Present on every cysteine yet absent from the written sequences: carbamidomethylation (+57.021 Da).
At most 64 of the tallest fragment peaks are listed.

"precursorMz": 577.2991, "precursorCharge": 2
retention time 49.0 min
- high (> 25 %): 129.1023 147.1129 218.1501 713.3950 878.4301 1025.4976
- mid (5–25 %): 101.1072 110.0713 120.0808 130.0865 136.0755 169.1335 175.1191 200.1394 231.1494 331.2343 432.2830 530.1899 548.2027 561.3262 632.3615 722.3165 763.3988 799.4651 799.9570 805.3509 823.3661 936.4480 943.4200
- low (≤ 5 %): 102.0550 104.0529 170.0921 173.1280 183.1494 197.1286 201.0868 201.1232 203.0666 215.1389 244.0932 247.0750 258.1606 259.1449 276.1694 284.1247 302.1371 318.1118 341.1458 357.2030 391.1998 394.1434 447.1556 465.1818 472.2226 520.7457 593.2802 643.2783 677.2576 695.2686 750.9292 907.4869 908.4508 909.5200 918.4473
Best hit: KFDMAETLAK, 99%
Modified residues: none; Elemental formula: C51H84N12O16S; Theoretical neutral mass: 1152.5849 Da; Stretches of unproven order: none
Explained peaks:
a1	101.1072
imm(E)	102.0550
imm(M)	104.0529
imm(F)	120.0808
y1-H2O	129.1023
y1-NH3	130.0865
y1	147.1129
internal TL-H2O	197.1286
y2-H2O	200.1394
internal AE	201.0868
y2-NH3	201.1232
internal TL	215.1389
y2	218.1501
internal DM	247.0750
b2-H2O	258.1606
b2-NH3	259.1449
b2	276.1694
internal AET-H2O	284.1247
internal AET	302.1371
internal DMA	318.1118
y3	331.2343
b3	391.1998
internal FDM	394.1434
y4	432.2830
internal DMAE	447.1556
internal FDMA	465.1818
y5	561.3262
b5	593.2802
y6	632.3615
b6	722.3165
y7	763.3988
b7-H2O	805.3509
b7	823.3661
y8	878.4301
a8	908.4508
b8-H2O	918.4473
b8	936.4480
y9	1025.4976

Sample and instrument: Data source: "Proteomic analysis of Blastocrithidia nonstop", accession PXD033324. Protein cleavage by trypsin. These are HCD spectra acquired on LTQ Orbitrap Elite.